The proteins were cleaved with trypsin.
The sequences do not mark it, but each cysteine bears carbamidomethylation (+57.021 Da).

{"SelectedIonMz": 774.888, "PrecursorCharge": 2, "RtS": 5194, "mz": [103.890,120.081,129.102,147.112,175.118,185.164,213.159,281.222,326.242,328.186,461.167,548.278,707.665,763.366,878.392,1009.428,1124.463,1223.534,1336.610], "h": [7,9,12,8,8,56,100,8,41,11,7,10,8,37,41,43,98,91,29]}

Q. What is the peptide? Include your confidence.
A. {"VLIVDMDSQAQSSR": "high, 99%"}

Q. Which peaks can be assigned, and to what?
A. y1 175.12, a2 185.16, b2 213.16, b3 326.24, internal IVD 328.19, internal VDMD 461.17, y5 548.28, y7 763.37, y8 878.39, y9 1009.43, y10 1124.46, y11 1223.53, y12 1336.61

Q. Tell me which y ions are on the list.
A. y1, y5, y7, y8, y9, y10, y11 and y12.

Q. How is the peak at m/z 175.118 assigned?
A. What appears at m/z 175.118 is y1, namely the last residue (R), charge 1+.

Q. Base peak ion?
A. At m/z 213.159: b2, corresponding to the first 2 residues (VL), charge 1+.